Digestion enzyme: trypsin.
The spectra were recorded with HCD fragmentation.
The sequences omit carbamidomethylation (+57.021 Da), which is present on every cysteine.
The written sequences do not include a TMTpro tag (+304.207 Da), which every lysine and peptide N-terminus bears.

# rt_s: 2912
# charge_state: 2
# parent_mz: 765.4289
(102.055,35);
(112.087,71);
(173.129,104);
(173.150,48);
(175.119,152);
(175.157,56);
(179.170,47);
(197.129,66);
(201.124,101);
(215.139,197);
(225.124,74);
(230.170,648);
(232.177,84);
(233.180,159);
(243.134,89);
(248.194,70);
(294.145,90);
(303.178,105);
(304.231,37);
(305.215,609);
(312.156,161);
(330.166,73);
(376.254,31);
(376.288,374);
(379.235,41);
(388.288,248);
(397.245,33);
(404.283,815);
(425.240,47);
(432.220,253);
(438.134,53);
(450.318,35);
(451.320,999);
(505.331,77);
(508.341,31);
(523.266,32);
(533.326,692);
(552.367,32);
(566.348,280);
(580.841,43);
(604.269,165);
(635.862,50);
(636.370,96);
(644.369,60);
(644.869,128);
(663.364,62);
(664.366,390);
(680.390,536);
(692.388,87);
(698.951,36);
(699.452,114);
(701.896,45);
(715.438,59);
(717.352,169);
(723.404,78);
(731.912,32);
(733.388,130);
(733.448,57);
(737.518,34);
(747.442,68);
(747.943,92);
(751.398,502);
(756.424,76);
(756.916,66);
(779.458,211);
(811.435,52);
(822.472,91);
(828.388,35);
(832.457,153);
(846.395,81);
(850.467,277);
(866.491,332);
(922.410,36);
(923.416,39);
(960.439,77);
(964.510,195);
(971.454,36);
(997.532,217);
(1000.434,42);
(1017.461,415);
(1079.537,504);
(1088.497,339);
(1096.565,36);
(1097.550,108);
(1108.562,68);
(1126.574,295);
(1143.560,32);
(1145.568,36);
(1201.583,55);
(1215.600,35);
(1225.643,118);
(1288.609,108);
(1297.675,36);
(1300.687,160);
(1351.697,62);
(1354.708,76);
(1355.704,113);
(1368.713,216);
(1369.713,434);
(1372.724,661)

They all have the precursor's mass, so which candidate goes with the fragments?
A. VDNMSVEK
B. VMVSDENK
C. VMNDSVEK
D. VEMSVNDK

It is D, VEMSVNDK. A count of matched b and y ions gives 4 for A, 4 for B, 4 for C and 14 for D.

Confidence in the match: secure, 99%
Fragment matches:
451.320 y1
566.348 y2
680.390 y3
779.458 y4
866.491 y5
997.532 y6
1126.574 y7
404.283 b1
533.326 b2
664.366 b3
751.398 b4
850.467 b5
964.510 b6
1079.537 b7
663.364 y3-NH3
425.240 y5-NH3^2+
1108.562 y7-H2O
733.388 b4-H2O
832.457 b5-H2O
376.288 a1
505.331 a2
636.370 a3
723.404 a4
822.472 a5
756.424 prec-H2O^2+
756.916 prec-NH3^2+
102.055 imm(E)
305.215 whole tag